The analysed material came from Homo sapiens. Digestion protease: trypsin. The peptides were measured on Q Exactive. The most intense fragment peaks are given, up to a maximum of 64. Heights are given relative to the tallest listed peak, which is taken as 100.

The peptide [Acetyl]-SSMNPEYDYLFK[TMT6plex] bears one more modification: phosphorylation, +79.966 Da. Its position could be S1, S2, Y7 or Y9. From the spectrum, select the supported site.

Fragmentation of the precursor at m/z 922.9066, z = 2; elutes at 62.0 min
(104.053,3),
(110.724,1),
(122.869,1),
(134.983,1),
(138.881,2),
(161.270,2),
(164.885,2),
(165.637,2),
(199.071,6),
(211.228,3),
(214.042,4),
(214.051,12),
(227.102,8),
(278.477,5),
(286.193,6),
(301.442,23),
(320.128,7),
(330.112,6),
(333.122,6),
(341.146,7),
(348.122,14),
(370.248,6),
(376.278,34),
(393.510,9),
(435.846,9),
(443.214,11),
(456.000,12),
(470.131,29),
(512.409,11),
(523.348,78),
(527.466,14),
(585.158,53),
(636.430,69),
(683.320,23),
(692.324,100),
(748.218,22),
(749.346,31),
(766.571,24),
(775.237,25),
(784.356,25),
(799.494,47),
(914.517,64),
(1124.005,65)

The fragment evidence, y4 at 799.494 and y5 at 914.517, agrees with Y7 but not with Y9. A modification at Y7 accounts for b3 at 348.122, y8++ at 692.324 and y9++ at 749.346, whereas one at S2 does not. The ion evidence from b3 at 348.122, y8++ at 692.324 and y9++ at 749.346 matches a modified Y7 and not a modification on S1. The peptide is [Acetyl]-SSMNPEY[Phospho]DYLFK[TMT6plex]; the site is Y7.

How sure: very strong
Fragment assignments:
* 104.053 = imm M
* 199.071 = b2-H2O
* 227.102 = PE internal
* 320.128 = a3
* 330.112 = b3-H2O
* 333.122 = SMN internal
* 341.146 = NPE internal
* 348.122 = b3
* 376.278 = y1
* 470.131 = PEY[Phospho] internal
* 523.348 = y2
* 585.158 = PEY[Phospho]D internal
* 636.430 = y3
* 683.320 = y8-H2O++
* 692.324 = y8++
* 748.218 = PEY[Phospho]DY internal
* 749.346 = y9++
* 799.494 = y4
* 914.517 = y5